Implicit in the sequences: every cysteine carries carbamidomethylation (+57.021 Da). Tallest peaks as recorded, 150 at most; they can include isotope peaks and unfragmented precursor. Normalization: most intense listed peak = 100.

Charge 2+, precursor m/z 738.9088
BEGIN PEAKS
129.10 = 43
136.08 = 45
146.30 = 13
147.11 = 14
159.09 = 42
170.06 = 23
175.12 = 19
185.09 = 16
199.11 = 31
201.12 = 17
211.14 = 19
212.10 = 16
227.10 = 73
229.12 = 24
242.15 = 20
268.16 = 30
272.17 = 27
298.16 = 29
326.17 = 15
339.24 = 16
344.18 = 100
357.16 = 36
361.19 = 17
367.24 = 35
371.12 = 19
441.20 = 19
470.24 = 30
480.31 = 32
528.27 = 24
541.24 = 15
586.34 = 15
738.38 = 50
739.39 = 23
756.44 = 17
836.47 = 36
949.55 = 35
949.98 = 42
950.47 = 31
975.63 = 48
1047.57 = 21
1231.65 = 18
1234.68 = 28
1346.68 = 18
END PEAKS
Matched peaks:
- 344.18: y3
- 528.27: y5
- 211.14: b2
- 268.16: b3
- 480.31: b5
- 836.47: b8
- 949.55: b9
- 229.12: y2-18
- 326.17: y3-18
- 1346.68: y13-17
- 357.16: internal-PMQ
- 367.24: internal-PGIV
- 470.24: internal-PMQI
Best candidate: IPGIVPMQIPSPEV (0.90)
Modified residues: none; Precursor mass error: -1.9 ppm; Intensity explained: 35%; Backbone bonds with an ion: 6 of 13; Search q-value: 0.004; Termini: one end was not made by the enzyme

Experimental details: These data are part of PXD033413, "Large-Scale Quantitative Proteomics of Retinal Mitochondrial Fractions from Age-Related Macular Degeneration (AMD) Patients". The sample comes from Homo sapiens. Conditions of this sample: material: retinal pigment epithelium, organelle-enriched fraction; clinical group: early AMD (Minnesota Grading System stage 2). Cleaved with trypsin. Acquired on Orbitrap Fusion Lumos.